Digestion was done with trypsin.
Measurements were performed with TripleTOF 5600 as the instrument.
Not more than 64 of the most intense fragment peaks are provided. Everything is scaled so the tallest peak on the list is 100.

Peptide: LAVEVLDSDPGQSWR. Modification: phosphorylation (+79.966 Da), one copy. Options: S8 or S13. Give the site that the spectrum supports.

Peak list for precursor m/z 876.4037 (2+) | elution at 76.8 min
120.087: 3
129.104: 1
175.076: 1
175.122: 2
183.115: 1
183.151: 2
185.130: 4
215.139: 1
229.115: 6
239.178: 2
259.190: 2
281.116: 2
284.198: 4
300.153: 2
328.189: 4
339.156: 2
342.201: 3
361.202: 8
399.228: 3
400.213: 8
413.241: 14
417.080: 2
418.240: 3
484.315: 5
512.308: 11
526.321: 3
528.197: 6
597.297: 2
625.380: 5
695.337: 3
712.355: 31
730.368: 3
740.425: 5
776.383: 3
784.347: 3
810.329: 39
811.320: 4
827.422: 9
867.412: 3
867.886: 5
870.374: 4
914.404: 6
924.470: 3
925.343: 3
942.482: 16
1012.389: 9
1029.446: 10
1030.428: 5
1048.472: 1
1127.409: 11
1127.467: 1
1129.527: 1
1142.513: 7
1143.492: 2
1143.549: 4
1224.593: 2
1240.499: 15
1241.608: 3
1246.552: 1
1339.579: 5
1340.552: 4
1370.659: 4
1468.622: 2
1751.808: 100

There is a fit between y3 at 528.197, y6 at 810.329 and b9 at 942.482 and S13, and none between y3 at 528.197, y6 at 810.329 and b9 at 942.482 and S8. site: S13 | peptide: LAVEVLDSDPGQS[Phospho]WR.

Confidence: 99%
Interpreted peaks: 175.12 y1 +R; 361.20 y2 +W; 528.20 y3 +S[Phospho]; 810.33 y6 +PGQ; 925.34 y7 +D; 1012.39 y8 +S; 1127.41 y9 +D; 1240.50 y10 +L; 1339.58 y11 +V; 1468.62 y12 +E; 784.35 y13++ +V; 185.13 b2 +LA; 284.20 b3 +V; 413.24 b4 +E; 512.31 b5 +V; 625.38 b6 +L; 740.43 b7 +D; 942.48 b9 +SD; 1224.59 b12 +PGQ; 712.36 y6-H3PO4; 914.40 y8-H3PO4; 1029.45 y9-H3PO4; 1142.51 y10-H3PO4; 1241.61 y11-H3PO4; 1370.66 y12-H3PO4; 924.47 b9-H2O; 484.32 a5; 827.42 p-H3PO4++; 867.41 p-H2O++; 867.89 p-NH3++; 1751.81 p; 328.19 VEV internal; 342.20 EVL internal; 399.23 AVEV internal